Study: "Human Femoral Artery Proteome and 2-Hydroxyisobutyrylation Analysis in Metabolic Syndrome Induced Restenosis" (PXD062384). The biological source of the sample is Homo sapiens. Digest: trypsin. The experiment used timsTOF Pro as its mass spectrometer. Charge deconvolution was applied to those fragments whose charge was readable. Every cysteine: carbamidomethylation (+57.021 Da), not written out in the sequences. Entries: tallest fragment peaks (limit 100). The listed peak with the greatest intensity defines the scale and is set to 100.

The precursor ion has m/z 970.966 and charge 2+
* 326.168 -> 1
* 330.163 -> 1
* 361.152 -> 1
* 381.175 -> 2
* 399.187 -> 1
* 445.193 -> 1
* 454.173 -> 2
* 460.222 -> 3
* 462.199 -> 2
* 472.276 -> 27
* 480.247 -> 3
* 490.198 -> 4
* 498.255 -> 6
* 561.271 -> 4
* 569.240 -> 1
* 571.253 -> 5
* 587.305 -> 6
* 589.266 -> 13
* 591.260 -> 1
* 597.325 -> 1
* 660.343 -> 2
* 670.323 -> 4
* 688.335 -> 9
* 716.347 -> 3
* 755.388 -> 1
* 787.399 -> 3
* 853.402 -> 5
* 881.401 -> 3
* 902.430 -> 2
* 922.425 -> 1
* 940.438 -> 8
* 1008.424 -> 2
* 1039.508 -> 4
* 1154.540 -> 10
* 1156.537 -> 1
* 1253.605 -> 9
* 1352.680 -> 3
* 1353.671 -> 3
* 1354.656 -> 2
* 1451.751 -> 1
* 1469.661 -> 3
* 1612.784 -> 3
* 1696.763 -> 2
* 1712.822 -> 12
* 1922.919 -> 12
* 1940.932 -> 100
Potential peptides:
1) EVTCVVVDVSHEDPEVK, 99%
Modifications: only the fixed ones; Chemical formula: C82H133N21O31S; Monoisotopic mass: 1939.9197 Da; Backbone bonds with an ion: 12 of 16; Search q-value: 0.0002; Measured neutral mass: 1939.917 Da; Order not shown by the fragments: E1-V2, P14-K17
Labelled peaks: b3 (330.163); internal VTC (361.152); internal VTCV (460.222); a4 (462.199); y4 (472.276); b4 (490.198); a5 (561.271); b5-H2O (571.253); y5 (587.305); b5 (589.266); a6 (660.343); b6-H2O (670.323); b6 (688.335); y6 (716.347); b7 (787.399); y7 (853.402); b8 (902.430); y8-H2O (922.425); y8 (940.438); y9 (1039.508); y10 (1154.540); y11 (1253.605); y12 (1352.680); y13 (1451.751); b13 (1469.661); y15 (1712.822); parent (1940.932)